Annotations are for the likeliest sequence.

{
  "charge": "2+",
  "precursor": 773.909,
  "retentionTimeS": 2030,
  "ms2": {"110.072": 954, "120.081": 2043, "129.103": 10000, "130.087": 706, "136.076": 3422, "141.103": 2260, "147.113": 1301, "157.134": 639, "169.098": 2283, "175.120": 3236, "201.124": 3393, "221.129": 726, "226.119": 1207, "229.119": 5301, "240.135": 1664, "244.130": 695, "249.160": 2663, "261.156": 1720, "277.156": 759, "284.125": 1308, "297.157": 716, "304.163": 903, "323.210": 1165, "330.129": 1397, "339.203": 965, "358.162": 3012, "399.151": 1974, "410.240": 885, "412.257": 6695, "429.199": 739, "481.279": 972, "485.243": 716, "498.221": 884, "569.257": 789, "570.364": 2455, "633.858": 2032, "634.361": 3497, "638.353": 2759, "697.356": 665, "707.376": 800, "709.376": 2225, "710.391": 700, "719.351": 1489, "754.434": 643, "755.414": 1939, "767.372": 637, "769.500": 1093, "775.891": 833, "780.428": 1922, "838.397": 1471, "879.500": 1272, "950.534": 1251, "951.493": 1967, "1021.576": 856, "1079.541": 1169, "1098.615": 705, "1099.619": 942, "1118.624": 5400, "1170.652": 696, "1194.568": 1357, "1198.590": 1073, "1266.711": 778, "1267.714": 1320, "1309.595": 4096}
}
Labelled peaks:
y4+ 412.26
y6+ +PE 638.35
y8+ +AA 780.43
y9+ +V 879.50
y10+ +A 950.53
y11+ +A 1021.58
y12+ +P 1118.62
b2+ +VE 229.12
b3+ +E 358.16
b4+ +A 429.20
a2+ 201.12
APA internal 240.14
PPK internal 323.21
EEA internal 330.13
PAAV internal 339.20
PAAVA internal 410.24
PAAVAA internal 481.28
Top candidate: VEEAPAAVAAPEPPKA
Confidence: 0.99
Modifications: none | Backbone bonds with an ion: 9 of 15 | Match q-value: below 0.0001 | Measured neutral mass: 1545.803 Da

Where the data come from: Protease used: trypsin. Precursors were fragmented using HCD.